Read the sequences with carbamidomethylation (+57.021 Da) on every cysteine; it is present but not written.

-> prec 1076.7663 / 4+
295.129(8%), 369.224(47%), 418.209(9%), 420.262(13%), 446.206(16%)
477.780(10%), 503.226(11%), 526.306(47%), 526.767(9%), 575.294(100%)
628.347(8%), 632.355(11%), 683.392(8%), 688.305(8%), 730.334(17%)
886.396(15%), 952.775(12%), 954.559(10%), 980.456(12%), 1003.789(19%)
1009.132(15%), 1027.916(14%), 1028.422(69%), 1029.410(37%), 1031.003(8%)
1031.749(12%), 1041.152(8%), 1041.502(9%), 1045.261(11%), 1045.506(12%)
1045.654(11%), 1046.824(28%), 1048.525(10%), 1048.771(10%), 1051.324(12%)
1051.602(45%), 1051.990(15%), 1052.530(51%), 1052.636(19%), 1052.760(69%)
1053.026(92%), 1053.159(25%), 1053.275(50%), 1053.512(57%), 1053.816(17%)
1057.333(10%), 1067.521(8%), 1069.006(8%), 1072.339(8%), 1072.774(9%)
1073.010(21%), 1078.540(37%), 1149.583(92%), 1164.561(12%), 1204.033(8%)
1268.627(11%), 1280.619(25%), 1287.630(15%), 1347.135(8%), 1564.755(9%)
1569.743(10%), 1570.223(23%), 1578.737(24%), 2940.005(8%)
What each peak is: 575.294 y10++; 1149.583 y10; 1052.530 y9; 369.224 y3; 526.306 y10-H3PO4++; 1051.602 y10-H3PO4; 730.334 y6; 446.206 b5; 420.262 internal PPPK; 632.355 y6-H3PO4; 503.226 b6; 477.780 y9-H3PO4++; 954.559 y9-H3PO4; 526.767 y9++; 418.209 a5; 688.305 b8
Match: AGGPYGGQQQYWQQQNASRPSDNHVVTSLPPPKPPS(ph)PPR (low)
Observed mass: 4303.036 Da

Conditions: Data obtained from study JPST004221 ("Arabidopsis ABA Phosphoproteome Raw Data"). The analysed material came from Arabidopsis thaliana. Sample details: strain: Col-0; genotype: wild type; material: root; treatment: abscisic acid (ABA); dose: 50 µM; time: 0 min; extract: phosphopeptide enrichment (HAMMOC). Protein digestion was performed with trypsin. Data were collected with HCD fragmentation on Q Exactive.